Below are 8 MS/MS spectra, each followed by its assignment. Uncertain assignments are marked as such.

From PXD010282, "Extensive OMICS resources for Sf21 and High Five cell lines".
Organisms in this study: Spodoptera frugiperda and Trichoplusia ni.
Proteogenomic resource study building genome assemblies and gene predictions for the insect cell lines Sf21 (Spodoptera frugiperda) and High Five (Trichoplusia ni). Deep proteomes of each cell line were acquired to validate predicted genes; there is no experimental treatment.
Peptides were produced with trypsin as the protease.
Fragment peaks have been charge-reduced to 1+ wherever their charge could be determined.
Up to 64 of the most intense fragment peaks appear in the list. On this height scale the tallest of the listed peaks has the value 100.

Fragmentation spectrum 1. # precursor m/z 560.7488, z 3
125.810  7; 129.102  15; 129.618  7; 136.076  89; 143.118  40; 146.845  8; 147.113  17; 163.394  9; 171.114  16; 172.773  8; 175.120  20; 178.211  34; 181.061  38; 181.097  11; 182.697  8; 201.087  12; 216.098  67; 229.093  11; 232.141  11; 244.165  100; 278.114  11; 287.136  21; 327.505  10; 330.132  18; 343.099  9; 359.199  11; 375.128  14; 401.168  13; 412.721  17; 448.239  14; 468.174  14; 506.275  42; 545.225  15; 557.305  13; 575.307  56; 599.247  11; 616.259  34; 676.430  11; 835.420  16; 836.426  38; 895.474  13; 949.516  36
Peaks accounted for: nothing assigned
Top candidate: not identified
Precursor neutral mass: 1679.225 Da

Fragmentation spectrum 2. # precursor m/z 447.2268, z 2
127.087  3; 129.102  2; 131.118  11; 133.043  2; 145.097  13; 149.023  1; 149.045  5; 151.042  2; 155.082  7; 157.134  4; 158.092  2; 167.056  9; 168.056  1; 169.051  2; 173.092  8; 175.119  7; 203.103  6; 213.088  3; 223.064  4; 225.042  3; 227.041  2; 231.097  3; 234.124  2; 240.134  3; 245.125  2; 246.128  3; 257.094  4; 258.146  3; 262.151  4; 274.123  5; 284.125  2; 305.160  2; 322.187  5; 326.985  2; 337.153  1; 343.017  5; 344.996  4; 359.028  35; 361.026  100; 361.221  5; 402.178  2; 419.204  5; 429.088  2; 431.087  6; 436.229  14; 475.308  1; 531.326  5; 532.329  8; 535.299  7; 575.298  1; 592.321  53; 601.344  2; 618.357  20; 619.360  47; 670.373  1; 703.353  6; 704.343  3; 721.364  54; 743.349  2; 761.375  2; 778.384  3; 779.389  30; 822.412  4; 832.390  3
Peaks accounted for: 145.097 -> a2 | 155.082 -> b2-H2O | 158.092 -> y1-NH3 | 173.092 -> b2 | 175.119 -> y1 | 284.125 -> b3-H2O | 305.160 -> y2-NH3 | 322.187 -> y2 | 419.204 -> y3-NH3 | 436.229 -> y3 | 535.299 -> y4 | 575.298 -> y5-NH3 | 592.321 -> y5 | 703.353 -> y6-H2O | 704.343 -> y6-NH3 | 721.364 -> y6 | 822.412 -> y7
Top candidate: ATEGVNFR
Conf.: confident, 99%
Theoretical neutral mass: 892.4403 Da | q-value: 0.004 | Precursor neutral mass: 892.439 Da

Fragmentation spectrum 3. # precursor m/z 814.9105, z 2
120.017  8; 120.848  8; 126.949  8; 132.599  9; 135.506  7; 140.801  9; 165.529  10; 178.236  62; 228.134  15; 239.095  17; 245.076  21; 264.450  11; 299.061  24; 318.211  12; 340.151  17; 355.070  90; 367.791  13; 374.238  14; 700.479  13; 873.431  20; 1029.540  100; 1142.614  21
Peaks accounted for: 340.151 -> b3-H2O | 374.238 -> y3 | 873.431 -> y7 | 1029.540 -> y9 | 1142.614 -> y10
Top candidate: ELDEIGVQNEQNIK
Conf.: probable, 90%
Theoretical neutral mass: 1627.8053 Da | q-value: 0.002 | Precursor neutral mass: 1627.806 Da

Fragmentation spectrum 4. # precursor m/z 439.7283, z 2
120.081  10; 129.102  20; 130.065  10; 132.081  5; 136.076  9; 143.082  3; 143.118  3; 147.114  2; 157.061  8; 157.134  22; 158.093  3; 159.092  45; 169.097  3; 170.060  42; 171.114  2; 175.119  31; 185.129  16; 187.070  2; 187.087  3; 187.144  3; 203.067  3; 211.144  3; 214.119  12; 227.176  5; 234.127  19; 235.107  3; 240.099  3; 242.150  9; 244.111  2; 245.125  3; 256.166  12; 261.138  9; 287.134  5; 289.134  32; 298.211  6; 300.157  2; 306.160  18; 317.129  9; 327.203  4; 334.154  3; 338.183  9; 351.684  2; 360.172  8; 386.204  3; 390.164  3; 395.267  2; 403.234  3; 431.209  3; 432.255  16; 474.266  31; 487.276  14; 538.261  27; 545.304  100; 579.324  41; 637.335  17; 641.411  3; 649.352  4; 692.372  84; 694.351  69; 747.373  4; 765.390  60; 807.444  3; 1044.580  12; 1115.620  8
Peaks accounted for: 120.081 -> F immonium | 158.093 -> y1-NH3 | 159.092 -> W immonium | 175.119 -> y1 | 242.150 -> int. AAV | 287.134 -> y2-NH3 | 300.157 -> int. AVE | 306.160 -> a2 | 334.154 -> b2 | 386.204 -> y3-NH3 | 403.234 -> y3 | 474.266 -> y4 | 545.304 -> y5 | 692.372 -> y6
Top candidate: WFAAVER
Conf.: probable, 90%
Theoretical neutral mass: 877.4446 Da | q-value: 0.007 | Precursor neutral mass: 877.442 Da

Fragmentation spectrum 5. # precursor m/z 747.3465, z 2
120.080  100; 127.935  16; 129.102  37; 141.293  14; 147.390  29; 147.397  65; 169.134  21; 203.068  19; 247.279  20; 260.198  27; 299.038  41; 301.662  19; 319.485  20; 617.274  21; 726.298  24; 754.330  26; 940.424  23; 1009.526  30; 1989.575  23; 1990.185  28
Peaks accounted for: nothing assigned
Top candidate: no peptide assigned
Precursor neutral mass: 1492.678 Da

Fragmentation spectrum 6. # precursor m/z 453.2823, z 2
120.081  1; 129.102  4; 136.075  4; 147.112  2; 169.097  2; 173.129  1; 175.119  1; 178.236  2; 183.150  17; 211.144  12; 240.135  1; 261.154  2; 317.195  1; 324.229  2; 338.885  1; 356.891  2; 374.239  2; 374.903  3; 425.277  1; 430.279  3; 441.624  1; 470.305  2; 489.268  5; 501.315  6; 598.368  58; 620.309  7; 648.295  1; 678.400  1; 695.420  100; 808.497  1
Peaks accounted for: 169.097 -> int. PA | 175.119 -> y1 | 183.150 -> a2 | 211.144 -> b2 | 317.195 -> y3 | 430.279 -> y4 | 501.315 -> y5 | 598.368 -> y6 | 678.400 -> y7-NH3 | 695.420 -> y7 | 808.497 -> y8
Top candidate: PLPPALAAR
Conf.: probable, 90%
Close rivals: PLPAPLAAR [unlikely, 5%]
More than one sequence is compatible with the scan.
Theoretical neutral mass: 904.5494 Da | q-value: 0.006 | Precursor neutral mass: 904.550 Da

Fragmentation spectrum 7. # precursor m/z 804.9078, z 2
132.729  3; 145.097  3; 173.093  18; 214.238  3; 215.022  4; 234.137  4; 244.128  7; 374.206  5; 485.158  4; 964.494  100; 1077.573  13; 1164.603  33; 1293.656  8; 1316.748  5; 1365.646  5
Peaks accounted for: 964.494 -> y8 | 1077.573 -> y9 | 1164.603 -> y10
Top candidate: M[Oxidation]PSLSIDFPMSVLR
Conf.: possible, 60%
Close rivals: something else [possible, 40%]
Precursor neutral mass: 1607.801 Da

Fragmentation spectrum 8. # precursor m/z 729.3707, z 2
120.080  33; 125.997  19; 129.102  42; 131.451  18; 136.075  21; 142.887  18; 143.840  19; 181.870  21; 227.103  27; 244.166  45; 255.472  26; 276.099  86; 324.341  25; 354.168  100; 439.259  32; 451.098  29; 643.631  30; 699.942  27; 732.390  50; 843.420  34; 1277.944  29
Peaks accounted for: nothing assigned
Top candidate: no reliable match
Precursor neutral mass: 1456.727 Da